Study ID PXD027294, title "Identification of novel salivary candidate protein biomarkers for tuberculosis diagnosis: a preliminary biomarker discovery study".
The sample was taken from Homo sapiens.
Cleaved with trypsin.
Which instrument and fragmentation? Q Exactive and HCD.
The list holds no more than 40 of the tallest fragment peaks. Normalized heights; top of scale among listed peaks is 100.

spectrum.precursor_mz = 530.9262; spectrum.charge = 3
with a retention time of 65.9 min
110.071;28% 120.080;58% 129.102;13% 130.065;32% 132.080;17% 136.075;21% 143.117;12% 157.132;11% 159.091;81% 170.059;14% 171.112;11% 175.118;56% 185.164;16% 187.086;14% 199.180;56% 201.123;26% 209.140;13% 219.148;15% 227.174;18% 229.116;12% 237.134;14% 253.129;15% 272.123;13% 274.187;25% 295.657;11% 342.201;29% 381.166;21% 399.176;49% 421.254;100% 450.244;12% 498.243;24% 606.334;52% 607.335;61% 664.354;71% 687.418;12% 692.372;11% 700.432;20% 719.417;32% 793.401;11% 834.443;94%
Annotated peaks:
ion	m/z
y1+ +R	175.12
y2+ +V	274.19
y3+ +F	421.25
y4+ +W	607.34
y5+ +G	664.35
y6+ +E	793.40
b3+ +NFH	399.18
b4+ +V	498.24
y4-NH3++	295.66
b3-H2O+	381.17
HV-CO internal	209.14
HV internal	237.13
imm(H)	110.07
imm(F)	120.08
imm(W)	159.09
Plausible peptides:
1. NFHVWNEGWFVR (0.99)
Molecular formula: C77H99N21O17
Explained intensity: 52%
Backbone bonds with an ion: 8 of 11
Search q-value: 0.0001
Organism: Homo sapiens
Cleavage: one end was not made by the enzyme
Order not shown by the fragments: N1-H3, W5-N6